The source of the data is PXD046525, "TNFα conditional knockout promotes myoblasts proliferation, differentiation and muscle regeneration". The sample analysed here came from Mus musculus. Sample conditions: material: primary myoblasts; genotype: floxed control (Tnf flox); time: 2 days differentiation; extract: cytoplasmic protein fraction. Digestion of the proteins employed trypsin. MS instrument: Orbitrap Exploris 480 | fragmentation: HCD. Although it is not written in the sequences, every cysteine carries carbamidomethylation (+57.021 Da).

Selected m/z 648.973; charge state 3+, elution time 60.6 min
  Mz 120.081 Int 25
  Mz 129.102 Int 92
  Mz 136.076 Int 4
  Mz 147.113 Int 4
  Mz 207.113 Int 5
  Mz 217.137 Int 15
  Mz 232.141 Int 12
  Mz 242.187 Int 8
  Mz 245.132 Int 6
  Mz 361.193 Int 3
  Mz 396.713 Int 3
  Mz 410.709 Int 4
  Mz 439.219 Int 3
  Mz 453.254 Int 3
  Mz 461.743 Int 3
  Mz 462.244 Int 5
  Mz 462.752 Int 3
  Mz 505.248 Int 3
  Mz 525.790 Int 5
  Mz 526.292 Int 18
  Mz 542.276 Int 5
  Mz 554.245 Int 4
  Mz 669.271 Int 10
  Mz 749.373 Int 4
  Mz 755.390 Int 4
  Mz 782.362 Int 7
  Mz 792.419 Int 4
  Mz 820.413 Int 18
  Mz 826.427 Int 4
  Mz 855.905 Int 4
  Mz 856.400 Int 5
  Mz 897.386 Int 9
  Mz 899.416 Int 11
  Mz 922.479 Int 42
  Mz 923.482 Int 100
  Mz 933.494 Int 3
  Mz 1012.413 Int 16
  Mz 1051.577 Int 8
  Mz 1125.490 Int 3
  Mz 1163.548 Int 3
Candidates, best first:
#1 FSNRPFALDDLDDYEK (confidence 0.99)
Modified residues: none
Theoretical neutral mass: 1943.8901 Da
Share of listed intensity explained: 49%
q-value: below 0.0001
Source protein: Tubulin--tyrosine ligase-like protein 12 (Ttll12, Q3UDE2)
Position in protein: 490-505
Observed mass: 1943.897 Da
Order not shown by the fragments: N3-R4, P5-F6, Y14-E15
Assigned peaks: {"y1 +K": 147.113, "y3 +YE": 439.219, "y4 +D": 554.245, "y5 +D": 669.271, "y6 +L": 782.362, "y7 +D": 897.386, "y8 +D": 1012.413, "y9 +L": 1125.490, "y14²⁺": 855.905, "y15²⁺ +S": 899.416, "b4": 505.248, "b6 +PF": 749.373, "b7 +A": 820.413, "b7²⁺": 410.709, "b8 +L": 933.494, "b10 +DD": 1163.548, "y1-H2O": 129.102, "a2": 207.113, "a7": 792.419, "Imm-F": 120.081, "Imm-Y": 136.076, "y14²⁺ M+1": 856.400}